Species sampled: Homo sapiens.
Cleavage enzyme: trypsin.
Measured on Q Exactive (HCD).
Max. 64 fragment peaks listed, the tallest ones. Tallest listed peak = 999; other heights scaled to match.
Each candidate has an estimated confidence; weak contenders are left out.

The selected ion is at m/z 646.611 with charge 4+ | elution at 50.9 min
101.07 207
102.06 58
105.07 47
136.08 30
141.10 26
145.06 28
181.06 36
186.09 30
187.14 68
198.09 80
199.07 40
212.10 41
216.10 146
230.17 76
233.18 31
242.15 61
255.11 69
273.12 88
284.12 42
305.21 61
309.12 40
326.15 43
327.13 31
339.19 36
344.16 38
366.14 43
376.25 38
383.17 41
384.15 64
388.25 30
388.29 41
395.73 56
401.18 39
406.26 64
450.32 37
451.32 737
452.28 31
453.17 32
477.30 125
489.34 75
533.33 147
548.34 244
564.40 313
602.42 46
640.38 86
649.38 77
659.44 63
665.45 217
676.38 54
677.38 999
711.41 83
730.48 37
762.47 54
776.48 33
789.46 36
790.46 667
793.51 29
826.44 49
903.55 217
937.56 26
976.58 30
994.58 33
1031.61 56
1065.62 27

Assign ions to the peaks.
- y1 +K(tmtpro), 451.32
- y2 +L, 564.40
- y3 +T, 665.45
- y4 +Q, 793.51
- y6 +GS, 937.56
- y7 +G, 994.58
- y8 +A, 1065.62
- b1 +(tmtpro)-T, 406.26
- b2 +A, 477.30
- b3 +A, 548.34
- b4 +E, 677.38
- b5 +L, 790.46
- b6 +L, 903.55
- b7 +Q, 1031.61
- y4-NH3, 776.48
- y4-H2O++, 388.25
- y7-H2O, 976.58
- a4, 649.38
- a5, 762.47
- internal-GS, 145.06
- internal-QG, 186.09
- internal-QS-H2O, 198.09
- internal-QS, 216.10
- internal-LQ, 242.15
- internal-SQG-H2O, 255.11
- internal-SQG, 273.12
- internal-QSQ-H2O, 326.15
- internal-QSQ, 344.16
- internal-QSQG, 401.18
- Q immonium, 101.07
- E immonium, 102.06
- tag ion, 305.21

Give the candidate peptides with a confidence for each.
(tmtpro)-TAAELLQSQGSQAGGSQTLK(tmtpro)
ID confidence: 0.99

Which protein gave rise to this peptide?
Septin-6 (SEPTIN6, Q14141), residues 401 to 420.

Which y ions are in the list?
y1, y2, y3, y4, y6, y7 and y8.